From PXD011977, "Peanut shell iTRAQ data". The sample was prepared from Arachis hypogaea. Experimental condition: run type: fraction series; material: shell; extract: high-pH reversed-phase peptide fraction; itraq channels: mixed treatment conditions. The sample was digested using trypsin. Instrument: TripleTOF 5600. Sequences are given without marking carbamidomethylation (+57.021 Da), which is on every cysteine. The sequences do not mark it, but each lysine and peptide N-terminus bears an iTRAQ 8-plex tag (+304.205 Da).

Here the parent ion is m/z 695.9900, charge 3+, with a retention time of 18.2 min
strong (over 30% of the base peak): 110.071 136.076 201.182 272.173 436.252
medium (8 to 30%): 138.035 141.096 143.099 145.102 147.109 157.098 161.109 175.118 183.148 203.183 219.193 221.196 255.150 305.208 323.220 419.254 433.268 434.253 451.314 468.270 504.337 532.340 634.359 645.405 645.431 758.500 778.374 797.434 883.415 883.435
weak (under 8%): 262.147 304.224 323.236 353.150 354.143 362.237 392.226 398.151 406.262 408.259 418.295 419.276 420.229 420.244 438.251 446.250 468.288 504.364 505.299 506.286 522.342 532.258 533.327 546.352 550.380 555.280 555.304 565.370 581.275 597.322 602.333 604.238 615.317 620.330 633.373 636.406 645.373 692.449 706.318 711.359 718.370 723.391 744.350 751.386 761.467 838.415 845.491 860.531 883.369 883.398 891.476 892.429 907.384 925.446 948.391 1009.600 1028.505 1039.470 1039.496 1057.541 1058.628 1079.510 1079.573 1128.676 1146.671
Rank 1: MPSMSSNVDDYPADPR, probability 0.99
Elemental formula: C80[13C]7H136N23[15N]O31S2 | Theoretical neutral mass: 2084.9450 Da | Mass error: +1.5 ppm | Matched intensity: 27% | Neutral mass: 2084.948 Da | Residues whose order the peaks leave open: P2-S3, D9-Y11, P12-D14
Fragment assignments: y(2)+ 272.17, b(1)+ 436.25, Y immonium 136.08, y(1)+ 175.12, b(3)+ 620.33, y(8)+ 948.39, b(7)+ 1039.50, a(1)+ 408.26, b(6)+ 925.45, b(3)-H2O+ 602.33, y(5)+ 555.28, b(4)+ 751.39, b(5)+ 838.42, int. PSMSSN 604.24